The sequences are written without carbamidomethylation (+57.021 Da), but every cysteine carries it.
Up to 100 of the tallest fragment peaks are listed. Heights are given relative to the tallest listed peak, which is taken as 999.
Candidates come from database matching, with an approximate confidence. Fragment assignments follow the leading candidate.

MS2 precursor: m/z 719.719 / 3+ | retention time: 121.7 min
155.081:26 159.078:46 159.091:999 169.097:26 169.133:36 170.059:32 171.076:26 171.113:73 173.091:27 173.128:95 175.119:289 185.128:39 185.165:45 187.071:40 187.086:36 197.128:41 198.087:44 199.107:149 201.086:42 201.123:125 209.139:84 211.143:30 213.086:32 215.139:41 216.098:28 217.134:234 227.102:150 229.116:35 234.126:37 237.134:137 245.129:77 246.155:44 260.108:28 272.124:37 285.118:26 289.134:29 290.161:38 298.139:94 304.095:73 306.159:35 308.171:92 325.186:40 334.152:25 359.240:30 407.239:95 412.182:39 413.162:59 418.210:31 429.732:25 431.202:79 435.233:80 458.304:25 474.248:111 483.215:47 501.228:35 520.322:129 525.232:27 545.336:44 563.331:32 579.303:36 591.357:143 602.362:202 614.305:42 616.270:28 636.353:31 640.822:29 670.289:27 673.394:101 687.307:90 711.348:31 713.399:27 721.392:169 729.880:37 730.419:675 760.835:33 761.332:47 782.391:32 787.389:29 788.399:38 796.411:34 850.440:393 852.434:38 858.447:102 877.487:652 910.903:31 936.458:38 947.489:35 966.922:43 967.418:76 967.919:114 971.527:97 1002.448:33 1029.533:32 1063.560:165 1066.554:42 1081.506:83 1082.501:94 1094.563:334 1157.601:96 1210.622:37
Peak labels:
| m/z | ion |
|---|---|
| 159.078 | internal-AS |
| 159.091 | imm(W) |
| 171.113 | internal-VA |
| 175.119 | y1 |
| 185.128 | internal-LA |
| 198.087 | internal-ASG-18 |
| 209.139 | a2 |
| 213.086 | internal-DP |
| 216.098 | internal-ASG |
| 217.134 | internal-PF-28 |
| 237.134 | b2 |
| 245.129 | internal-PF |
| 246.155 | y2 |
| 290.161 | b3-18 |
| 306.159 | internal-FW-28 |
| 308.171 | b3 |
| 334.152 | internal-FW |
| 359.240 | y3 |
| 407.239 | b4 |
| 458.304 | y4 |
| 474.248 | b10^2+ |
| 520.322 | b5 |
| 545.336 | y5 |
| 591.357 | b6 |
| 602.362 | y6 |
| 640.822 | b12^2+ |
| 673.394 | y7 |
| 713.399 | y8-17 |
| 730.419 | y8 |
| 850.440 | b9 |
| 877.487 | y9 |
| 947.489 | b10 |
| 1063.560 | y10 |
| 1094.563 | b11 |
| 1210.622 | y11 |
ID: HVAVLASGDPFWFGAGSVIAR
Posterior probability: 90%
PTMs: none
Share of listed intensity explained: 62%
Bonds covered: 17 of 20
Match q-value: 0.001
Source protein: Precorrin-6Y C5,15-methyltransferase (Decarboxylating) (cobL, Q5LPH9)

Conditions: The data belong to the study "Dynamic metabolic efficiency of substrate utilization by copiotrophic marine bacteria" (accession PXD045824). The study's record names Alteromonas macleodii and Ruegeria pomeroyi DSS-3. Sample conditions: strain: DSS-3; material: cells; medium: acetate. Proteolytic enzyme: trypsin. Run on Orbitrap Fusion.